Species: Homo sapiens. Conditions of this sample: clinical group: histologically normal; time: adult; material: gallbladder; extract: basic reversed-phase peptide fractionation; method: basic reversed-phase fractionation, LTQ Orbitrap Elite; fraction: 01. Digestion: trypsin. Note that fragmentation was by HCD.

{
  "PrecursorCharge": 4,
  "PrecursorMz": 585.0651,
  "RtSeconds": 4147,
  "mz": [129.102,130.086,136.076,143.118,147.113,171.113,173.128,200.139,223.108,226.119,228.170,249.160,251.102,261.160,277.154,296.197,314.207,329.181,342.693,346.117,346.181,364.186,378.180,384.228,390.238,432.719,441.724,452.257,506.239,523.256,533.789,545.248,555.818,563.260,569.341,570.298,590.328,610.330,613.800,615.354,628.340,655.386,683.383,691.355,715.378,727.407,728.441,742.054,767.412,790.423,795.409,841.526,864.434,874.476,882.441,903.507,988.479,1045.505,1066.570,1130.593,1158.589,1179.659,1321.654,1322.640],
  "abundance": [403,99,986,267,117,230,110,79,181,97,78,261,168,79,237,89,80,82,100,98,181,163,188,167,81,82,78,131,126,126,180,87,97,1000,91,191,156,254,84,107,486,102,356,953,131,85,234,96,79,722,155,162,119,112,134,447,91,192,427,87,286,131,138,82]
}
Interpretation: LGLERNPQSYLYLVKGQC(cam)AK - confident
Elemental formula: C104H169N29O30S | Monoisotopic mass: 2336.2311 Da | Precursor error: +0.1 ppm | Share of listed intensity explained: 71% | Backbone bonds with an ion: 14 of 19 | Source protein: Unconventional myosin-Ic (MYO1C, O00159) | Residues: 255-274 | Protein's organism: Homo sapiens | Residues the ladder does not order: L3-R5, P7-Q8, S9-Y10, C18-A19
Assignments:
129.10: y1-H2O
130.09: y1-NH3
136.08: immonium Y
143.12: a2
147.11: y1
171.11: b2
200.14: y2-H2O
223.11: int(SY-CO)
226.12: int(PQ)
228.17: int(VK)
249.16: int(YL-CO)
251.10: int(SY)
277.15: int(YL)
346.12: int(GQC(cam))
346.18: y6(2+)
364.19: int(SYL)
378.18: y3
390.24: int(LYL)
452.26: y8(2+)
506.24: y4
533.79: y9(2+)
563.26: y5
569.34: b5
590.33: y10(2+)
655.39: a6
683.38: b6
691.36: y6
715.38: y12(2+)
742.05: y19(3+)
790.42: y7
903.51: y8
1066.57: y9
1130.59: a10
1158.59: b10
1179.66: y10